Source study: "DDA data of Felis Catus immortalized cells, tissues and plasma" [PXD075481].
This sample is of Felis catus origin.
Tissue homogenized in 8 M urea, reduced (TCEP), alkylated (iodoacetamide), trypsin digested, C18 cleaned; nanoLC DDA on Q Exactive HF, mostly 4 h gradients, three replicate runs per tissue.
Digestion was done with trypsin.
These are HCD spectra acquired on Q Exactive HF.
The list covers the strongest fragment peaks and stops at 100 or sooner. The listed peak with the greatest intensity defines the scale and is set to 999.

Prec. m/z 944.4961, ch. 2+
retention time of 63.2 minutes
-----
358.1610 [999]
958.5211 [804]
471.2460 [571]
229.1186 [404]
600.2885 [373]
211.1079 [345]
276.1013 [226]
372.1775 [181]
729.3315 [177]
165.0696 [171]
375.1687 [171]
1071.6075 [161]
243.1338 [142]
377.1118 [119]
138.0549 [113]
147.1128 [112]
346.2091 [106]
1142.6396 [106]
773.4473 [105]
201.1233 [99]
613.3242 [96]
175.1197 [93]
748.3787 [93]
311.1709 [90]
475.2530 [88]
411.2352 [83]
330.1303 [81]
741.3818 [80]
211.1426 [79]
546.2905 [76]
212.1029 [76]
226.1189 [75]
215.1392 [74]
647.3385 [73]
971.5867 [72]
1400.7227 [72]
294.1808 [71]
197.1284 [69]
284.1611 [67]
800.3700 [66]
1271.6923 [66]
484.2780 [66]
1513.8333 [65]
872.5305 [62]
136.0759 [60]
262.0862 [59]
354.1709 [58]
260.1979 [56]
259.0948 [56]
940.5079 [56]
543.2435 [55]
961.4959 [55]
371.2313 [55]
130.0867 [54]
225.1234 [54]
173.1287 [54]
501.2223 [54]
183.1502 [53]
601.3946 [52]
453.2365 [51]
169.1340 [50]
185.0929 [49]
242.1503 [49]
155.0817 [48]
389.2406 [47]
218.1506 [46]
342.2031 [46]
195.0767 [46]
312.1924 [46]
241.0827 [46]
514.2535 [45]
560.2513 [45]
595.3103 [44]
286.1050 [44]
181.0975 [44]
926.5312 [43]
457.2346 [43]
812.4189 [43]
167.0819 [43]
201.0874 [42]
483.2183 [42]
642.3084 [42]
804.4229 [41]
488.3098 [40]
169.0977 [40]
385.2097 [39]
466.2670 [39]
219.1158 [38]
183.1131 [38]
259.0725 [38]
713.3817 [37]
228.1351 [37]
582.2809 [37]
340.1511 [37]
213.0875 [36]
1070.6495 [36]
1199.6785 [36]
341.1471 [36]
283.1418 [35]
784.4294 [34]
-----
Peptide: M[+15.9949]QVNAEEVVVGDLVEIK (probable)
Elemental formula: C81H138N20O29S | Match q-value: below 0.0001 | Protein match: Sodium/potassium-transporting ATPase subunit alpha (LOC101083636, A0ABI7YVU7) | Position in protein: 169-185 | Order not fixed by the main ion series: M1-Q2, N4-A5, G11-D12
Assignments:
y1-NH3+: 130.0867
y1+: 147.1128
b2-CH4SO+: 212.1029
b2-NH3+: 259.0725
y2+: 260.1979
b2+: 276.1013
b3-CH4SO+: 311.1709
y3-H2O+: 371.2313
b3+: 375.1687
y3+: 389.2406
y4+: 488.3098
b5+: 560.2513
y5+: 601.3946
y7+: 773.4473
y9+: 971.5867
y10+: 1070.6495
y11+: 1199.6785
y14+: 1513.8333